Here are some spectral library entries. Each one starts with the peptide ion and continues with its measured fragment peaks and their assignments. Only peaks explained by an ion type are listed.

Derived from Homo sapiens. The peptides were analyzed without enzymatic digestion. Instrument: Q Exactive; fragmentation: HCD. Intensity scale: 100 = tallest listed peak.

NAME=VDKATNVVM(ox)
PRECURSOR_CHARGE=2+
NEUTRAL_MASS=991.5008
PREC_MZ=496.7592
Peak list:
72.082 / 71 imm. V
74.061 / 10 imm. T
84.081 / 11 imm. K-NH3
102.055 / 9 y1-CH4SO
166.053 / 100 y1
173.092 / 8 AT internal
187.108 / 5 a2
201.123 / 6 y2-CH4SO
265.122 / 26 y2
315.166 / 3 b6++
386.204 / 4 ATNV internal
414.237 / 6 b4
515.285 / 3 b5
612.300 / 4 b6-NH3
629.325 / 10 b6
710.382 / 5 b7-H2O
711.370 / 6 b7-NH3
728.393 / 27 b7
810.441 / 4 b8-NH3
827.462 / 10 b8
893.437 / 4 y8
END
Posterior probability: 99%